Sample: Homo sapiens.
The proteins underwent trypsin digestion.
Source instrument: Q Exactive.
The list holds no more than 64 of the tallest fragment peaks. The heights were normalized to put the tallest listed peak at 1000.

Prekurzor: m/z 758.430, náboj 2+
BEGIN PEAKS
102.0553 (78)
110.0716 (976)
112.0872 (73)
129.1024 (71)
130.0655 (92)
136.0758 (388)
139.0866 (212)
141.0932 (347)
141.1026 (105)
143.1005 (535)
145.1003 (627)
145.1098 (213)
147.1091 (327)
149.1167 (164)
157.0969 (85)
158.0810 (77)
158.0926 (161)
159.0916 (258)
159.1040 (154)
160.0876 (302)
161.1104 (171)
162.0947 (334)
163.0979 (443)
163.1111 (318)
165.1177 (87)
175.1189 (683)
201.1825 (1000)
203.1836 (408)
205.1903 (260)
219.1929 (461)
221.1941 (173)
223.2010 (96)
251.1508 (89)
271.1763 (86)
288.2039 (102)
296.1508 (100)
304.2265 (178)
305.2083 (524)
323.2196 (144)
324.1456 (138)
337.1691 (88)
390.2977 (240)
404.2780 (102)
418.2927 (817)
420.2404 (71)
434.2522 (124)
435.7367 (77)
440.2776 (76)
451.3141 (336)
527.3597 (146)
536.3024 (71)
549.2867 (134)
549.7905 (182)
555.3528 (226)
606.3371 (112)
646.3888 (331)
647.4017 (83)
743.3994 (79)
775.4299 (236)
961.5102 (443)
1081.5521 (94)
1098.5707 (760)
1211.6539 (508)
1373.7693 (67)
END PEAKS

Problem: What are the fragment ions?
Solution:
y1 175.1189
y2 288.2039
y6 646.3888
y7 775.4299
y8 961.5102
y9 1098.5707
y9++ 549.7905
b1 418.2927
b2 555.3528
y1-NH3 158.0926
y2-NH3 271.1763
y9-NH3 1081.5521
b7-H2O++ 549.2867
a1 390.2977
a2 527.3597
E immonium 102.0553
H immonium 110.0716
R-NH3 immonium 112.0872
W immonium 159.0916

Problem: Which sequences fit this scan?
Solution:
  [iTRAQ8plex]-IHWESASLLR	0.99